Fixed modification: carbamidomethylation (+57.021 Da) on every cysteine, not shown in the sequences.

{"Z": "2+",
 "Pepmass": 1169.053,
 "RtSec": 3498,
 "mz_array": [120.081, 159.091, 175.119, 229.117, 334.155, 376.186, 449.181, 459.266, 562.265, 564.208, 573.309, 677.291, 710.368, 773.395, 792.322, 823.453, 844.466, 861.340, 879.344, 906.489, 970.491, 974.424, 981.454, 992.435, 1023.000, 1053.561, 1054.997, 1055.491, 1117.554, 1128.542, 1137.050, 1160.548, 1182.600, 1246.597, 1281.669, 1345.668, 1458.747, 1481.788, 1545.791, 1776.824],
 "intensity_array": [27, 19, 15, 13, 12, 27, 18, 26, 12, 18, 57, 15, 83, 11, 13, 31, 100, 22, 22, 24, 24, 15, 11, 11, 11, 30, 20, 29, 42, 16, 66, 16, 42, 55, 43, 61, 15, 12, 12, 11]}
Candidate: LDFWDDSIVEFM[+15.9949]IHNGNLR, probability 0.99
Modifications: oxidation on M12 | Calculated mass: 2336.0896 Da | Intensity explained: 88% | Backbone bonds with an ion: 15 of 18 | Source protein: Arf-GAP with dual PH domain-containing protein 2 (ADAP2, Q9NPF8) | Protein positions: 66-84 | Taxon: Homo sapiens | Neutral mass: 2336.091 Da | Order not shown by the fragments: L1-D2, G16-L18
Marked peaks:
- 120.081: immonium F
- 159.091: immonium W
- 175.119: y1+
- 229.117: b2+
- 334.155: FW internal
- 376.186: b3+
- 449.181: DFW internal
- 459.266: y4+
- 562.265: b4+
- 564.208: DFWD internal
- 573.309: y5+
- 677.291: b5+
- 710.368: y6+
- 773.395: y13++
- 792.322: b6+
- 823.453: y7+
- 861.340: b7-H2O+
- 879.344: b7+
- 906.489: y8-CH4SO+
- 970.491: y8+
- 974.424: b8-H2O+
- 981.454: y16++
- 992.435: b8+
- 1023.000: y17-CH4SO++
- 1053.561: y9-CH4SO+
- 1054.997: y17++
- 1055.491: y17++ iso1
- 1117.554: y9+
- 1137.050: parent-CH4SO++
- 1160.548: parent-NH3++
- 1182.600: y10-CH4SO+
- 1246.597: y10+
- 1281.669: y11-CH4SO+
- 1345.668: y11+
- 1458.747: y12+
- 1481.788: y13-CH4SO+
- 1545.791: y13+

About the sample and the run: Derived from Homo sapiens. The digest was prepared with trypsin. Fragmentation by HCD.